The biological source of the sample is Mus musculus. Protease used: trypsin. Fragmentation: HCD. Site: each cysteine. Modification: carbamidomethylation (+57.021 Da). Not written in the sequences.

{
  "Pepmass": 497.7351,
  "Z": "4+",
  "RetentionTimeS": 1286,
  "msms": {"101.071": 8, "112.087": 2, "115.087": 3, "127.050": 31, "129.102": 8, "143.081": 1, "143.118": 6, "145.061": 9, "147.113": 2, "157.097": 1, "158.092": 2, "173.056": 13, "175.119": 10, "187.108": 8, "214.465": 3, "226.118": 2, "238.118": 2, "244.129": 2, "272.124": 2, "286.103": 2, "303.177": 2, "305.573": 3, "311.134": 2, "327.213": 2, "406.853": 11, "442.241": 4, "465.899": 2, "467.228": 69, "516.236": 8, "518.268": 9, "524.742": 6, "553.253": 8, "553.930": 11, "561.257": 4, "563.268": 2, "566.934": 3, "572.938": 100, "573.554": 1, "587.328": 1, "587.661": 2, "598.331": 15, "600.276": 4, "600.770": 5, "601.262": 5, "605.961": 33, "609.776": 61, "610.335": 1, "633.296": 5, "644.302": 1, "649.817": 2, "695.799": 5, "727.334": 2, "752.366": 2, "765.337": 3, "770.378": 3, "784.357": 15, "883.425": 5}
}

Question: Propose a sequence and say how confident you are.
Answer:
#1 GDVGIRGDP[+15.9949]GDSGRDSQQR (0.90)

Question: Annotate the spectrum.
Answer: y(1) (175.119), y(2) (303.177), y(4) (518.268), y(5) (633.296), y(8)^2 (467.228), y(9)^2 (524.742), y(10)^2 (553.253), y(11)^2 (609.776), y(11)^3 (406.853), y(13)^2 (695.799), y(14)^3 (516.236), y(15)^3 (553.930), y(16)^3 (572.938), y(17)^3 (605.961), y(18)^3 (644.302), b(2) (173.056), b(3) (272.124), b(6) (598.331), b(8) (770.378), b(9) (883.425), y(1)-NH3 (158.092), y(11)-H2O^2 (600.770), y(11)-NH3^2 (601.262), y(14)-NH3^2 (765.337), b(4)-H2O (311.134), b(8)-H2O (752.366), a(2) (145.061), a(3) (244.129), int(VG-CO) (129.102), int(VG) (157.097), int(GDP[+15.9949]) (286.103), int(GIR) (327.213), int(IRGD) (442.241), immonium Q (101.071), immonium R-NH3 (112.087)

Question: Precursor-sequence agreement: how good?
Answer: Theoretical m/z 497.7349; mass error +0.5 ppm.

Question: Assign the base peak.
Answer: Peak m/z 572.938 -> y(16)^3: the last 16 residues (GIRGDPGDSGRDSQQR), charge 3+.

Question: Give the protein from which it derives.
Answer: Collagen alpha-3(VI) chain (Col6a3, E9PWQ3), residues 2146 to 2164.